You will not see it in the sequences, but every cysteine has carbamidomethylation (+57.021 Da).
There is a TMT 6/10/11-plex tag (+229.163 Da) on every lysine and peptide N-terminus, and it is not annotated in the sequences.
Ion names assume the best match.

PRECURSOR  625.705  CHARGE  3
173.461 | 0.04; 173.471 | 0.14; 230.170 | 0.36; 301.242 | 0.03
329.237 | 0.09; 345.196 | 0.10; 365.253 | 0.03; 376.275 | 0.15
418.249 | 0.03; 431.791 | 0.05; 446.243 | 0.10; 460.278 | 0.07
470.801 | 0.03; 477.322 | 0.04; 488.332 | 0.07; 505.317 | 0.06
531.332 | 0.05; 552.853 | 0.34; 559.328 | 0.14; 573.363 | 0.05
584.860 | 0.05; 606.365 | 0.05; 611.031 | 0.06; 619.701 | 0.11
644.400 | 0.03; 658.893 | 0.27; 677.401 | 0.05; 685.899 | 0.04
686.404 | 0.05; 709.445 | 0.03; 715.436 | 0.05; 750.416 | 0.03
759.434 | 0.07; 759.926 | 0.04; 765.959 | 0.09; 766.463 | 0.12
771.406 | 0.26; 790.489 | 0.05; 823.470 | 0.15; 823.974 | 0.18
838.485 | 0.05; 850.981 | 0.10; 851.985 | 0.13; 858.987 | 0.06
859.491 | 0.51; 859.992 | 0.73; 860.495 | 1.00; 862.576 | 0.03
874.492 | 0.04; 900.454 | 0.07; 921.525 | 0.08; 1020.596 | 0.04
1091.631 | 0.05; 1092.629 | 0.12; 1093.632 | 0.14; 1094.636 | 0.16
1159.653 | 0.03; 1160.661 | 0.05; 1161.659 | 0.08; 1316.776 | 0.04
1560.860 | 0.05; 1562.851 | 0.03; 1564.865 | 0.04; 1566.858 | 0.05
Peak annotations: 376.275 (y1); 505.317 (y2); 862.576 (y3); 431.791 (y3++); 488.332 (y4++); 552.853 (y5++); 1316.776 (y7); 658.893 (y7++); 715.436 (y8++); 765.959 (y9++); 345.196 (b1); 446.243 (b2); 559.328 (b3); 771.406 (b5); 900.454 (b6); 685.899 (b8++); 750.416 (b9++); 418.249 (a2); 531.332 (a3); 619.701 (precursor-H2O+++); 230.170 (intact tag); 686.404 (b8++ isotope); 766.463 (y9++ isotope)
Top hit: DTLPDELKEK
Confidence: 99%
Elemental formula: C75[13C]12H146N15[15N]3O26 | Theoretical neutral mass: 1874.0969 Da | Bonds covered: 8 of 9 | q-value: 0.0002 | Protein: Gamma-butyrobetaine hydroxylase-like protein (CTHT_0019990, G0S378) | Position in protein: 560-569 | Taxon: Chaetomium thermophilum | Neutral mass: 1874.093 Da | Residues whose order the peaks leave open: P4-D5
Apparently also in the isolation window: VMLAETK [z=2] - 460.278 (b2); 477.322 (y2); 573.363 (b3); 606.365 (y3); 644.400 (b4); 677.401 (y4); 790.489 (y5); 874.492 (b6); 921.525 (y6)

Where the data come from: Taxon: Thermochaetoides thermophila. The sample: strain: CGMCC 3.17990; material: mycelium; medium: CCM medium; time: 3 days growth; temperature: 30, 50 and 55 °C mixed in one TMT set; fraction: 9. Enzyme used for proteolysis: trypsin. The fragmentation method was HCD, and the measurements were made on Q Exactive Plus.